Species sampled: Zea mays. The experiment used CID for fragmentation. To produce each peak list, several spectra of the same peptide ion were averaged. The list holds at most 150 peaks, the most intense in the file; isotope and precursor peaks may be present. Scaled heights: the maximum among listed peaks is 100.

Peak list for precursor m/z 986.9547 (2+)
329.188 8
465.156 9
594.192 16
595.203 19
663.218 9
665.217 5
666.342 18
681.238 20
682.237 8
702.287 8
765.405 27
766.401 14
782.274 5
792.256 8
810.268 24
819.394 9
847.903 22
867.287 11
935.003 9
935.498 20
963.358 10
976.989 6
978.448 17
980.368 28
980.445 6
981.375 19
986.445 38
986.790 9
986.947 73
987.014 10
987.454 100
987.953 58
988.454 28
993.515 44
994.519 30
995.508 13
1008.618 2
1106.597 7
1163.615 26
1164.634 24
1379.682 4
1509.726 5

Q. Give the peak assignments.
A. 465.156 b(4), 594.192 b(5), 663.218 b(6)-H2O, 666.342 y(5), 681.238 b(6), 682.237 b(6) 13C, 765.405 y(6), 766.401 y(6) 13C, 782.274 a(7), 792.256 b(7)-H2O, 810.268 b(7), 819.394 y(14)++, 847.903 y(15)++, 867.287 b(8), 978.448 precursor-NH3++, 980.368 b(9), 981.375 b(9) 13C, 986.947 precursor++, 987.454 precursor++ 13C, 987.953 precursor++ 13C2, 988.454 precursor++ 13C3, 993.515 y(8), 994.519 y(8) 13C, 995.508 y(8) 13C2, 1106.597 y(9), 1163.615 y(10), 1164.634 y(10) 13C, 1379.682 y(12)

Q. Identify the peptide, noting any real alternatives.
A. DYGEESEGLN(+0.98)IVQEYVK, probability 0.99

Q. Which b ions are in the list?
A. b4, b5, b6, b7, b8 and b9.